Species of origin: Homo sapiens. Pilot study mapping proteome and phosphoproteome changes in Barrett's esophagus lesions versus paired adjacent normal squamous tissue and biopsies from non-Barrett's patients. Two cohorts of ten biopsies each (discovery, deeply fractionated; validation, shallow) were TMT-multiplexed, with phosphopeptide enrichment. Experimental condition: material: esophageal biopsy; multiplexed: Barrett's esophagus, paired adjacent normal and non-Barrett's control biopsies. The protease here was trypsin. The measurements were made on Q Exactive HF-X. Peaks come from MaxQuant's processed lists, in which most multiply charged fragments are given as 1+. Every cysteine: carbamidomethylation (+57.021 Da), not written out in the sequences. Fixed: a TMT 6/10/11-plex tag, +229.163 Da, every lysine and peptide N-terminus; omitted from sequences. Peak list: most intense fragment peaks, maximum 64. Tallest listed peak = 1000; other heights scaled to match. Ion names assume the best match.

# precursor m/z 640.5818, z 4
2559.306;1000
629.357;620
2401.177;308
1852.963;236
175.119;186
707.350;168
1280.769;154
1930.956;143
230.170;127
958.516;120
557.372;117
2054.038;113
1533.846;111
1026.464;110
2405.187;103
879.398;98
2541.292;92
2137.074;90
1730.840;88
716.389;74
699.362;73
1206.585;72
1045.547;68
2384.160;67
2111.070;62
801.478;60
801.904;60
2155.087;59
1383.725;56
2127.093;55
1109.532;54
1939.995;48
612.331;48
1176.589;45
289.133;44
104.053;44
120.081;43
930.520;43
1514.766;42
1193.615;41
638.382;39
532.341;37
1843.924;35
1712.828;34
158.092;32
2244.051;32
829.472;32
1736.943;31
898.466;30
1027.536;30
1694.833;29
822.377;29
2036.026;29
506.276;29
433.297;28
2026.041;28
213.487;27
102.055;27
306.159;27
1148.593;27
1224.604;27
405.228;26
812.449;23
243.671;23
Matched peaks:
102.055,immonium E
104.053,immonium M
120.081,immonium F
158.092,y1-NH3
175.119,y1
230.170,tag ion
289.133,y2-NH3
306.159,y2
405.228,y3
506.276,y4
612.331,b3-NH3
629.357,b3
699.362,b4-NH3
707.350,y6
716.389,b4
801.478,a5
812.449,b5-NH3
822.377,y7
829.472,b5
879.398,y8
930.520,a6
958.516,b6
1026.464,y9
1045.547,b7
1148.593,a8
1176.589,b8
1383.725,y10
1514.766,y11
1533.846,b9
1712.828,y13-H2O
1730.840,y13
1843.924,y14
1852.963,b12
1930.956,y15
1939.995,b13
2026.041,a14
2036.026,b14-H2O
2054.038,b14
2127.093,a15
2137.074,b15-H2O
2155.087,b15
2559.306,precursor
Peptide: RQDSLESMKFGDSNTVMR, very strong
Mods: only the fixed ones
Formula: C101[13C]8H181N29[15N]2O35S2
Precursor error: -0.2 ppm
Bond coverage: 15 of 17
From protein: Desmoplakin (DSP, P15924)
Protein positions: 908-925
Neutral mass: 2558.298 Da
Order not shown by the fragments: R1-D3